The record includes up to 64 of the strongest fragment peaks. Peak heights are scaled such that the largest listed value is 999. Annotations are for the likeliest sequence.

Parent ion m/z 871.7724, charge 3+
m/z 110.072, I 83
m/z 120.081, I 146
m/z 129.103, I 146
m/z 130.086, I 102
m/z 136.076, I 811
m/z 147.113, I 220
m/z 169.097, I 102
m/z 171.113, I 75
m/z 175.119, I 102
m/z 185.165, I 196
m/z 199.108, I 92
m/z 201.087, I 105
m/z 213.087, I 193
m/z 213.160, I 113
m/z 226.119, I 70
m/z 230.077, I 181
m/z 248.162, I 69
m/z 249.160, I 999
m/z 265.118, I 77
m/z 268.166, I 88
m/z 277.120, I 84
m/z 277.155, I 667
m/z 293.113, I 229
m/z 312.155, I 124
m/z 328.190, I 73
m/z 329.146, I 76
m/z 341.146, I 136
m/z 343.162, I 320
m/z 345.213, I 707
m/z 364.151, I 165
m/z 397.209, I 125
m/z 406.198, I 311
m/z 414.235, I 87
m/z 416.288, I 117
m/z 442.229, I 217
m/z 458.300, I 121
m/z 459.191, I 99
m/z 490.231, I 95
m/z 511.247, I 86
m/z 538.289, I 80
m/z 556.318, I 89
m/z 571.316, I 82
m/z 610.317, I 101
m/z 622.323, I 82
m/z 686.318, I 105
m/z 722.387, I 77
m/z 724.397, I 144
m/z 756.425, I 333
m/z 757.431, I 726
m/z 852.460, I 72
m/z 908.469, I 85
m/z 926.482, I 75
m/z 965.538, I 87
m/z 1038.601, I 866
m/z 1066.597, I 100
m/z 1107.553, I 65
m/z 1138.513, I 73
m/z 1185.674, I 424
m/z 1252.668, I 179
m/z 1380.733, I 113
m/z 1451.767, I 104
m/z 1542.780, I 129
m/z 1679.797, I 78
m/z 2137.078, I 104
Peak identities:
- 147.113: y1
- 248.162: y2
- 345.213: y3
- 458.300: y4
- 724.397: y6
- 852.460: y7
- 965.538: y8
- 1066.597: y9
- 1252.668: y10
- 1380.733: y11
- 1451.767: y12
- 2137.078: y18
- 277.155: b2
- 406.198: b3
- 129.103: y1-H2O
- 130.086: y1-NH3
- 328.190: y3-NH3
- 249.160: a2
- 169.097: AP internal
- 171.113: PT-CO internal
- 199.108: PT internal
- 201.087: EA internal
- 213.087: PD internal
- 265.118: YE-CO internal
- 293.113: YE internal
- 312.155: PDV internal
- 364.151: YEA internal
- 459.191: PDVM(ox) internal
- 686.318: PDVM(ox)NL internal
- 110.072: imm(H)
- 136.076: imm(Y)
Putative peptide: IYEAPDVM(ox)NLAQWTLQHEIPTK
ID confidence: high
Next best: none in contention
Chemical formula: C118H181N29O36S
Mass error: +0.3 ppm
Matched intensity: 54%
Bonds covered: 14 of 21
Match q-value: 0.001
Observed mass: 2612.295 Da

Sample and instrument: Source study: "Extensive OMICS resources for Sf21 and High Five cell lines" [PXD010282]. Species listed for the study: Spodoptera frugiperda and Trichoplusia ni. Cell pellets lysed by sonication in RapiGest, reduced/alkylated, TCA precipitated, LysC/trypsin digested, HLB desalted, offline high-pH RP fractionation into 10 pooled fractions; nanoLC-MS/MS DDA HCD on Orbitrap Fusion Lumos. The sample: strain: Sf21; material: cells; extract: tryptic peptides, high pH reversed-phase prefractionated; method: MaxQuant Andromeda peak list, HCD FTMS. Enzyme: trypsin. Multiply charged fragments may be listed at their singly charged m/z, since the data were charge-deconvoluted.